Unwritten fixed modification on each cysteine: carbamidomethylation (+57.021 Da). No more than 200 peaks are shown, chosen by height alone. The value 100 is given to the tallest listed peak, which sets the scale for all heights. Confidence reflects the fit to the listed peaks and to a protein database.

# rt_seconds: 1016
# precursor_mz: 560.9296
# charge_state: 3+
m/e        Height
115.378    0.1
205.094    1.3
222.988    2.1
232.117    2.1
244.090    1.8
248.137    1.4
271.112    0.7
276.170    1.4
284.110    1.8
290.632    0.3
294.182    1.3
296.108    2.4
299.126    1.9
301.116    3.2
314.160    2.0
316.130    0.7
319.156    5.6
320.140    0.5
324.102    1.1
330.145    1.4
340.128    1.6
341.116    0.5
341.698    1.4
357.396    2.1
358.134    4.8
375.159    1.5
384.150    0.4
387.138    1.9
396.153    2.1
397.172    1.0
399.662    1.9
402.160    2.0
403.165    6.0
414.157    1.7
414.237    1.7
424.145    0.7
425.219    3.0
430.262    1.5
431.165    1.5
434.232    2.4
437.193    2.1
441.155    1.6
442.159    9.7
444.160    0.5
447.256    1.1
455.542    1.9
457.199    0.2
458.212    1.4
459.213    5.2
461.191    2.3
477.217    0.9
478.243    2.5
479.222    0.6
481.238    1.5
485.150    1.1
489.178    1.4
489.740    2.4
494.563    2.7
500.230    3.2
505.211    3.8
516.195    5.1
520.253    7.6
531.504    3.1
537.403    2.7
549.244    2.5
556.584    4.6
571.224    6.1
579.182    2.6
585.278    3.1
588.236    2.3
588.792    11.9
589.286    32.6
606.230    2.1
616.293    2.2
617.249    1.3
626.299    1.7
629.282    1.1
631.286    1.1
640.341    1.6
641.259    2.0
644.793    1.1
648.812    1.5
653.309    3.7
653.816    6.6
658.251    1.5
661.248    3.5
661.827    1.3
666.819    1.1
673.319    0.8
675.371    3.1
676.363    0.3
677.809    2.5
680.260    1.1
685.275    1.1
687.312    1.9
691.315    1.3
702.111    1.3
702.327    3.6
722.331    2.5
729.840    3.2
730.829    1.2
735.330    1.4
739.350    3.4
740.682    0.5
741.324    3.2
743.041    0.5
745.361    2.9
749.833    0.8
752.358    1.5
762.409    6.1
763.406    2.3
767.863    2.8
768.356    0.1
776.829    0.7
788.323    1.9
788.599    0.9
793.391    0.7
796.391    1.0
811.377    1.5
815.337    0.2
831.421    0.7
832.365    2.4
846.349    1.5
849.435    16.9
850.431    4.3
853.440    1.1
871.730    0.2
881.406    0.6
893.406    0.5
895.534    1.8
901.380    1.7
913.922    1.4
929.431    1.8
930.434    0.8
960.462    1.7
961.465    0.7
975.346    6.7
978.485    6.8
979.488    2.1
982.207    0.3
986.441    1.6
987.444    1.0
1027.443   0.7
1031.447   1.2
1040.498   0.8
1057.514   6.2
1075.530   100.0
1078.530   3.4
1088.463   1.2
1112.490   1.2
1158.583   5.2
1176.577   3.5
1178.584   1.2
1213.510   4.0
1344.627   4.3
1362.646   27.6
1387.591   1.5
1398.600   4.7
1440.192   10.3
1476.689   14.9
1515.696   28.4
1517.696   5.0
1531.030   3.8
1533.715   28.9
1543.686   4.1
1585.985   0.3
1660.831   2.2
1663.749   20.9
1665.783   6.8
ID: FGNGETPESSDLKGDK, probability 99%
Chemical formula: C70H109N19O29
Theoretical neutral mass: 1679.7639 Da
Mass error: +1.8 ppm
Share of listed intensity explained: 50%
Bond coverage: 12 of 15
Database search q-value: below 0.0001
Protein: Arginine--tRNA ligase (argS, A5FND6)
Assigned peaks:
- 1075.53: y10+
- 1533.72: y15+
- 1515.70: y15-H2O+
- 1362.65: y13+
- 849.44: y8+
- 1476.69: y14+
- 588.79: y11++
- 978.49: y9+
- 1057.51: y10-H2O+
- 762.41: y7+
- 319.16: y3+
- 1158.58: y11-H2O+
- 516.20: internal PESSD
- 850.43: y8+ isotope
- 1344.63: b13-H2O+
- 505.21: b5+
- 653.31: y12++
- 1176.58: y11+
- 301.12: internal NGE
- 729.84: y14-H2O++
- 675.37: y6+
- 425.22: y8++
- 745.36: y7-NH3+
- 489.74: y9++
- 832.37: b8+
- 763.41: y7+ isotope
- 588.24: b6-H2O+
- 979.49: y9+ isotope
- 901.38: b9-H2O+
- 960.46: y9-H2O+
- 414.24: internal DLKG
- 481.24: y9-NH3++
- 205.09: b2+
- 629.28: internal PESSDL
- 644.79: y12-NH3++
- 447.26: y4+
- 673.32: y13-NH3++
- 831.42: y8-H2O+
- 961.47: y9-H2O+ isotope
- 815.34: b8-NH3+

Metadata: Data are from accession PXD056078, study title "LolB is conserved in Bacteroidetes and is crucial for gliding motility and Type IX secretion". Sample organism: Flavobacterium johnsoniae. The peptides come from proteins digested with trypsin. Instrument of acquisition: timsTOF Pro.